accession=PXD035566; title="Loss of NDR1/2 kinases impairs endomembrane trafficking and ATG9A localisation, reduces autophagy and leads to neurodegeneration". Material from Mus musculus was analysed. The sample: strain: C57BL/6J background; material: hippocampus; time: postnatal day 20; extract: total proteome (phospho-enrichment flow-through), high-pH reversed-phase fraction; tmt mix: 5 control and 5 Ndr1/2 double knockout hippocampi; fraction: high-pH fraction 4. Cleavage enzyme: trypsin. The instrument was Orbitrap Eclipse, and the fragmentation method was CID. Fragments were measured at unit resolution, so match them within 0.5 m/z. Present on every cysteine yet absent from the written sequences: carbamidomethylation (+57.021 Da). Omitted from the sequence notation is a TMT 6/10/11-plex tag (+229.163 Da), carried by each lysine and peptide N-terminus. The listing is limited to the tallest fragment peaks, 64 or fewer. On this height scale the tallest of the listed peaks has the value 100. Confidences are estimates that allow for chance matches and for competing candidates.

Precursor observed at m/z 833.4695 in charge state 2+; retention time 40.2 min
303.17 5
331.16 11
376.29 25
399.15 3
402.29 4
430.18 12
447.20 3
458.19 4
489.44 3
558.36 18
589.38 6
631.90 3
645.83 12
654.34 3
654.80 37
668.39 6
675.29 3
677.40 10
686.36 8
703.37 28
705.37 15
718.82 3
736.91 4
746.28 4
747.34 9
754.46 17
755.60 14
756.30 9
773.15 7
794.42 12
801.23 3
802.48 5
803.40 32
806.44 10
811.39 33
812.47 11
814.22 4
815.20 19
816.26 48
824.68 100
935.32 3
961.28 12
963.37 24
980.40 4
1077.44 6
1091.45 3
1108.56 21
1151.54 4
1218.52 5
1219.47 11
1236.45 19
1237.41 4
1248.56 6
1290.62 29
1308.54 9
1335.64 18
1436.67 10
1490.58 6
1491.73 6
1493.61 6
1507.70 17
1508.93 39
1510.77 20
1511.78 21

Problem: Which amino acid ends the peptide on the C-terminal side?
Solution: It is lysine (K).

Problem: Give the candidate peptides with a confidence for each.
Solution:
1) TVQFEENGRK (0.99)

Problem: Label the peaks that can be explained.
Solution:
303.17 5 a1+
331.16 11 b1+
376.29 25 y1+
399.15 3 none
402.29 4 a2+
430.18 12 b2+
447.20 3 none
458.19 4 none
489.44 3 none
558.36 18 b3+
589.38 6 y3+
631.90 3 none
645.83 12 b9++
654.34 3 none
654.80 37 none
668.39 6 y9++
675.29 3 none
677.40 10 a4+
686.36 8 y4-NH3+
703.37 28 y4+
705.37 15 b4+
718.82 3 none
736.91 4 none
746.28 4 none
747.34 9 none
754.46 17 none
755.60 14 none
756.30 9 none
773.15 7 none
794.42 12 none
801.23 3 none
802.48 5 none
803.40 32 none
806.44 10 a5+
811.39 33 none
812.47 11 none
814.22 4 none
815.20 19 none
816.26 48 none
824.68 100 p-H2O++
935.32 3 none
961.28 12 none
963.37 24 b6+
980.40 4 none
1077.44 6 b7+
1091.45 3 y7-NH3+
1108.56 21 y7+
1151.54 4 none
1218.52 5 y8-H2O+
1219.47 11 y8-NH3+
1236.45 19 y8+
1237.41 4 y8+ M+1
1248.56 6 none
1290.62 29 b9+
1308.54 9 none
1335.64 18 y9+
1436.67 10 none
1490.58 6 none
1491.73 6 none
1493.61 6 none
1507.70 17 none
1508.93 39 none
1510.77 20 none
1511.78 21 none

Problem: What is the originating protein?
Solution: T-complex protein 1 subunit gamma (Cct3, P80318), residues 182 to 191.

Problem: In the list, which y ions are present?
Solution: y1, y3, y4, y7, y8 and y9.